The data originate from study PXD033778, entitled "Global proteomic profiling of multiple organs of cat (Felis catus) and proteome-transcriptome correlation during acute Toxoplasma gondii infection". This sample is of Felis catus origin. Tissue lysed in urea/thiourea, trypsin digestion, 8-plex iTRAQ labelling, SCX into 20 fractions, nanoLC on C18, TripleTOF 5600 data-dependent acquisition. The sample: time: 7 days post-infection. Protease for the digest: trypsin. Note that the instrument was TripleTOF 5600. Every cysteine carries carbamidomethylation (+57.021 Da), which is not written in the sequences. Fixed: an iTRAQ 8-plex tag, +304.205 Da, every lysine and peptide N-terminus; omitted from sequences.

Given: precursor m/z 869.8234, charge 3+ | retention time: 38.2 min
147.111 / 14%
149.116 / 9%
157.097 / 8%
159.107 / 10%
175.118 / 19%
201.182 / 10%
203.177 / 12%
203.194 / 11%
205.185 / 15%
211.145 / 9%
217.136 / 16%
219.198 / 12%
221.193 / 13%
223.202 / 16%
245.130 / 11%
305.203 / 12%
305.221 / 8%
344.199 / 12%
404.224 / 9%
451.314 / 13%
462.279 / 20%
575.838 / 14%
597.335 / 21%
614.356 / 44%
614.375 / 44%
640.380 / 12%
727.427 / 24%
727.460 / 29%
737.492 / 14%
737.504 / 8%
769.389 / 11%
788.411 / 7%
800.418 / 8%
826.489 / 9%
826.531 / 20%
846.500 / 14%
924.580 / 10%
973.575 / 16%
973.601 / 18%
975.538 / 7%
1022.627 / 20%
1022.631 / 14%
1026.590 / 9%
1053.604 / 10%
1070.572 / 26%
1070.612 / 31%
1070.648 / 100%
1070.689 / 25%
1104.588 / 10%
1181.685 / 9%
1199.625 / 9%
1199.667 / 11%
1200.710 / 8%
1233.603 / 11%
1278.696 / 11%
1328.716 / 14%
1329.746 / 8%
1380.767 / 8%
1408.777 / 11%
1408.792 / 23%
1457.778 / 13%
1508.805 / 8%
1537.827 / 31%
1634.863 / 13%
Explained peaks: 175.118 y1, 404.224 y3, 597.335 y5-NH3, 614.356 y5, 640.380 b6^2, 727.460 y6, 737.504 b1, 973.575 y8, 1022.631 b4, 1053.604 y9-NH3, 1070.648 y9, 1181.685 y10-H2O, 1199.667 y10, 1328.716 y11, 1408.792 b7, 1457.778 y12, 1537.827 b8, 1634.863 b9
Rank 1: KGEVQEEEPFVLPLTQR
Match probability: 99%
Not ruled out: -
Modifications: only the fixed ones
Error: -1.7 ppm
Explained intensity: 39%
Protein: Titin (TTN, A0ABI8A553)
Taxon: Felis catus
Order taken from the database: G2-V4, F10-V11, P13-L14, T15-Q16